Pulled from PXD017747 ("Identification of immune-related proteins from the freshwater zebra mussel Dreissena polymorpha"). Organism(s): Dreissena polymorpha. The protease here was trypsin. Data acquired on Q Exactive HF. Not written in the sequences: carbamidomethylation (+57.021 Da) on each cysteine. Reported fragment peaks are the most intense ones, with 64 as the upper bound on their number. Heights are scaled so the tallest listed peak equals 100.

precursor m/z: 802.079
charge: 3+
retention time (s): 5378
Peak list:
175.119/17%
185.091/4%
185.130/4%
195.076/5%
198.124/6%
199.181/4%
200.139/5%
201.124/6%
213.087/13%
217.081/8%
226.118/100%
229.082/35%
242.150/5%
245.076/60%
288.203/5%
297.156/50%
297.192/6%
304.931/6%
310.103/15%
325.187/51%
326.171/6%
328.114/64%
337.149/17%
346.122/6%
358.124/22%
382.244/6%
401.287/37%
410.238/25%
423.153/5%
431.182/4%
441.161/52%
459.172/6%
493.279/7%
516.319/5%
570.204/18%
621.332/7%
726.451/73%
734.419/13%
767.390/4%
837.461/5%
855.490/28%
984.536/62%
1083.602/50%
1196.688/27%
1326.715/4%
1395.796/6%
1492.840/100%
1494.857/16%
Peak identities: 175.119 is y1+, 198.124 is int PQ-CO, 217.081 is int DE-CO, 226.118 is int PQ, 229.082 is b2+, 242.150 is int QI, 245.076 is int DE, 288.203 is y2+, 297.156 is int PAQ, 325.187 is int PQV, 326.171 is int PLD, 328.114 is int DET-H2O, 346.122 is int DET, 358.124 is b3+, 401.287 is y3+, 410.238 is int PAQI, 441.161 is b4-H2O+, 459.172 is b4+, 493.279 is int PQVPA, 516.319 is y4+, 570.204 is b5-H2O+, 621.332 is int PQVPAQ, 726.451 is y6+, 855.490 is y7+, 984.536 is y8+, 1083.602 is y9+, 1196.688 is y10+, 1395.796 is y12+, 1492.840 is y13+
Ranking:
  [+42.0106]-ADETEPQVPAQIVEEPLDLIR, 99%
Molecular formula: C105H170N26O38 | Bonds covered: 14 of 20 | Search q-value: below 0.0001 | Protein: U6 snRNA-associated Sm-like protein LSm3 (LSM3, A0A9D4MQL5) | Precursor neutral mass: 2403.215 Da | Order not fixed by the main ion series: A1-D2, E5-V8, A10-Q11, P16-L17